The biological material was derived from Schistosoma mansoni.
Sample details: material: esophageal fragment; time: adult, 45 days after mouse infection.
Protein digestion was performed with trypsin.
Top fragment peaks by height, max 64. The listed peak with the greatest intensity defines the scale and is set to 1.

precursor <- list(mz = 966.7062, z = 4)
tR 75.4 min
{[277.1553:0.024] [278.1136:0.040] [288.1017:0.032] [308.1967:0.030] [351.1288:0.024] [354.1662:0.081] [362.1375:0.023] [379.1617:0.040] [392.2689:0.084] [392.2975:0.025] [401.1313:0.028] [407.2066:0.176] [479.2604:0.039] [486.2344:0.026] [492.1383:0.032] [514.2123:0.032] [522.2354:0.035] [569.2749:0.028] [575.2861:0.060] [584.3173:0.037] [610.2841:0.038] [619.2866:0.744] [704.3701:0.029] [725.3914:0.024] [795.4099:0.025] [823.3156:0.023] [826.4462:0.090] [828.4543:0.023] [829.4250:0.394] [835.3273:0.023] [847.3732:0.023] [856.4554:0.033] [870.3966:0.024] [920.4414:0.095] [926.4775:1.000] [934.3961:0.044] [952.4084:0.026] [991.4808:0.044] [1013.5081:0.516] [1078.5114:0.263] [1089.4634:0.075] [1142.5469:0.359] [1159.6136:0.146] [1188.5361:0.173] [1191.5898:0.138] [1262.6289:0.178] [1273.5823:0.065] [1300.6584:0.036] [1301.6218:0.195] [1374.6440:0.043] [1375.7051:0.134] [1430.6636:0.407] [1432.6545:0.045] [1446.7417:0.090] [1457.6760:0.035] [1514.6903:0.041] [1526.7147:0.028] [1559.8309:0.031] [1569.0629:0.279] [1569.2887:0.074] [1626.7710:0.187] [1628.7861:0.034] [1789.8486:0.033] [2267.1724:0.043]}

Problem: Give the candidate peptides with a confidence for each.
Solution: DTDC[Carbamidomethyl]ITFVHVIEPVYNTPAIGM[Oxidation]TMESPPIPDMTR 98%

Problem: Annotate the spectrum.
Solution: 926.4775 is y8; 619.2866 is y5; 1013.5081 is y9; 1430.6636 is b12; 829.4250 is y7; 1142.5469 is y10; 1078.5114 is b19-NH3++; 1301.6218 is b11; 1626.7710 is b14; 407.2066 is y3; 1188.5361 is b10; 1089.4634 is b9; 1273.5823 is y11; 575.2861 is int(PVYNT); 934.3961 is b8-H2O; 1374.6440 is y12; 1514.6903 is y14-CH4SO; 278.1136 is int(YN); 379.1617 is int(YNT); 479.2604 is int(HVIE); 1457.6760 is y13-CH4SO; 522.2354 is y4; 1789.8486 is b15; 492.1383 is b4; 308.1967 is int(PPI); 952.4084 is b8; 486.2344 is int(PAIGM[Oxidation]); 835.3273 is b7-H2O; 362.1375 is int(TME)

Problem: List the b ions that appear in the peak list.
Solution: b4, b8, b9, b10, b11, b12, b14 and b15.

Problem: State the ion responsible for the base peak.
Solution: The peak at m/z 926.4775 is assigned to y8, which represents the last 8 residues (PPIPDMTR), charge 1+.

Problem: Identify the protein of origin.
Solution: Putative universal stress protein (G4VIW9), residues 35 to 68.

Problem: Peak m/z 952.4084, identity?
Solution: At m/z 952.4084 the ion is b8, which denotes the first 8 residues (DTDCITFV), charge 1+.